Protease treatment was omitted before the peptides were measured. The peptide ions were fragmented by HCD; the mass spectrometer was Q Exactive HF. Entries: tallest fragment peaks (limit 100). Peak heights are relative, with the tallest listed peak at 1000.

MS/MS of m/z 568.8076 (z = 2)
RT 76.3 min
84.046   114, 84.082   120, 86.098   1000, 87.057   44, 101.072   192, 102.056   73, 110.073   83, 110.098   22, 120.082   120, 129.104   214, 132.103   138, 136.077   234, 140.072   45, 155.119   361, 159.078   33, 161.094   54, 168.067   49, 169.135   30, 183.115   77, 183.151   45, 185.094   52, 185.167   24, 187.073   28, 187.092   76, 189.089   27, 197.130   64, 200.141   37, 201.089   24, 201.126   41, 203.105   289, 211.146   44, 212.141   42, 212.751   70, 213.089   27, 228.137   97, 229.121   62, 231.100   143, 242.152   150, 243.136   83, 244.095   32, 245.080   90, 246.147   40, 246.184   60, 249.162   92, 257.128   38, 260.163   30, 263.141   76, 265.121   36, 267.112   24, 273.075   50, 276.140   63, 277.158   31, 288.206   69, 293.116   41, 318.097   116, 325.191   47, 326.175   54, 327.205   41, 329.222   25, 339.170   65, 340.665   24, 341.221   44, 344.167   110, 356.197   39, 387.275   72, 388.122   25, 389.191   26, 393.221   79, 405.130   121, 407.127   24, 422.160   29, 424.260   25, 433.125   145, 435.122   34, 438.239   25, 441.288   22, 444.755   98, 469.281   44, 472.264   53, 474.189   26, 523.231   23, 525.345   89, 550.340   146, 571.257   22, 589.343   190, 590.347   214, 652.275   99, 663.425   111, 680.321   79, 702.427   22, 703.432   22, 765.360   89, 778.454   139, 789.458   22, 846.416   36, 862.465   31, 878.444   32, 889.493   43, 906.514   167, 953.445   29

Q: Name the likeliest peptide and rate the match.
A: TEQDLYVRL
Conf.: very high, 99%

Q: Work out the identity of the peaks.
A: 84.046 Imm-E-H2O, 86.098 Imm-L/I, 101.072 Imm-Q, 102.056 Imm-E, 132.103 y1, 136.077 Imm-Y, 203.105 a2, 213.089 b2-H2O, 231.100 b2, 288.206 y2, 387.275 y3, 444.755 y7-H2O²⁺, 474.189 b4, 550.340 y4, 663.425 y5, 778.454 y6, 889.493 y7-NH3, 906.514 y7